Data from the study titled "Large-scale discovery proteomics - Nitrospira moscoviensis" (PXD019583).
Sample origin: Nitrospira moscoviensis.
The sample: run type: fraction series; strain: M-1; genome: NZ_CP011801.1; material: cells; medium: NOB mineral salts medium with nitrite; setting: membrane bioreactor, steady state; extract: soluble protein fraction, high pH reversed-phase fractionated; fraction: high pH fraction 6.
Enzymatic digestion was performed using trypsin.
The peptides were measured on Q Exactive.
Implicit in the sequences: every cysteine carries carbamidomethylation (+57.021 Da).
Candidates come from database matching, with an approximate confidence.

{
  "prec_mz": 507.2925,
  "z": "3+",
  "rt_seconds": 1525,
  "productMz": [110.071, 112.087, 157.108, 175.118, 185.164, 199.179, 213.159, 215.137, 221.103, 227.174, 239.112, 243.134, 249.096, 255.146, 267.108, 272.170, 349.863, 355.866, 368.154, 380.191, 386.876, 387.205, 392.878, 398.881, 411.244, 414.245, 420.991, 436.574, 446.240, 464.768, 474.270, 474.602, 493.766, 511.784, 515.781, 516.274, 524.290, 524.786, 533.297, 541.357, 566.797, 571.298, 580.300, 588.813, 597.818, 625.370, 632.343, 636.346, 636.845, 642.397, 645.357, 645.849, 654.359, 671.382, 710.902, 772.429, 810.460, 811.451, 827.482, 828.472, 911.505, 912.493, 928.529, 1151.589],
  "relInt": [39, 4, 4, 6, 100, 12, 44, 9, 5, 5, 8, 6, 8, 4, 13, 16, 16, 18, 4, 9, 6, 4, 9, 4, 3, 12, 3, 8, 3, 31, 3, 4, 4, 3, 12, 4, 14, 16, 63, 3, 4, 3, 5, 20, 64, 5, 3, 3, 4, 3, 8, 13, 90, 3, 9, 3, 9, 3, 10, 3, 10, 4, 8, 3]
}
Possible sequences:
1) VIIEHTGQTLRPR: firm
Chemical formula: C66H114N22O19
Monoisotopic mass: 1518.8631 Da
Precursor error: -4.9 ppm
Protein match: DNA-directed RNA polymerase subunit beta' (rpoC, A0A0K2G9J9)
Residues: 1054-1066
Taxon: Nitrospira moscoviensis
Residues the ladder does not order: G7-Q8, L10-R11
Peak annotations: 110.07 imm(H); 112.09 imm(R-NH3); 157.11 y1-H2O; 175.12 y1; 185.16 a2; 199.18 int(II-CO); 213.16 b2; 215.14 int(TL); 221.10 int(HT-H2O); 227.17 int(II); 239.11 int(HT); 243.13 int(IE); 249.10 int(EH-H2O); 255.15 y2-NH3; 267.11 int(EH); 272.17 y2; 368.15 int(EHT); 380.19 int(IEH); 398.88 y10+++; 411.24 y3-NH3; 414.25 y7++; 436.57 y11+++; 464.77 y8++; 474.27 y12+++; 474.60 y12+++ iso1; 524.29 y9-H2O++; 524.79 y9-NH3++; 533.30 y9++; 541.36 y4; 588.81 y10-H2O++; 597.82 y10++; 625.37 y5-NH3; 642.40 y5; 645.36 y11-H2O++; 645.85 y11-NH3++; 654.36 y11++; 710.90 y12++; 810.46 y7-NH3; 827.48 y7; 911.51 y8-NH3; 928.53 y8